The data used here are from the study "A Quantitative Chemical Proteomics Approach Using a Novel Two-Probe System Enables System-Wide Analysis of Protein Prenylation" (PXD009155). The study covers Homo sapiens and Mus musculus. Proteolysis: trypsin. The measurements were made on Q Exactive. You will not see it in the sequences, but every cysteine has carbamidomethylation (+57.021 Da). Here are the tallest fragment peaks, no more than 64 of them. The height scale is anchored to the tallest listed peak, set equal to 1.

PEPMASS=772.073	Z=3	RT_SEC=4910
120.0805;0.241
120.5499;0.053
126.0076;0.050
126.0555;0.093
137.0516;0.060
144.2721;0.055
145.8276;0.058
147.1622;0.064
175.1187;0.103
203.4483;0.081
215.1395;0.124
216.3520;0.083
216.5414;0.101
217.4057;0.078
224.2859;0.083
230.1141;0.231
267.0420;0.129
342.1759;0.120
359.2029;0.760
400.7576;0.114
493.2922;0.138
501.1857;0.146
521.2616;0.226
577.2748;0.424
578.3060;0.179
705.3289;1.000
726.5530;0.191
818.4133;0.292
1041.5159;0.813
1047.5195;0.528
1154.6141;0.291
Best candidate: LQHICELFIITQLQSMPSR 0.90
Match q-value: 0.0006
Stretches of unproven order: L1-F8, T11-Q12, S15-M16, P17-S18
Fragment assignments:
| m/z | ion |
|---|---|
| 175.1187 | y1 |
| 359.2029 | y3 |
| 577.2748 | y5 |
| 705.3289 | y6 |
| 818.4133 | y7 |
| 1047.5195 | y9 |
| 1041.5159 | b8 |
| 521.2616 | b8++ |
| 342.1759 | y3-NH3 |
| 215.1395 | internal-IT |
| 230.1141 | internal-TQ |
| 120.0805 | imm(F) |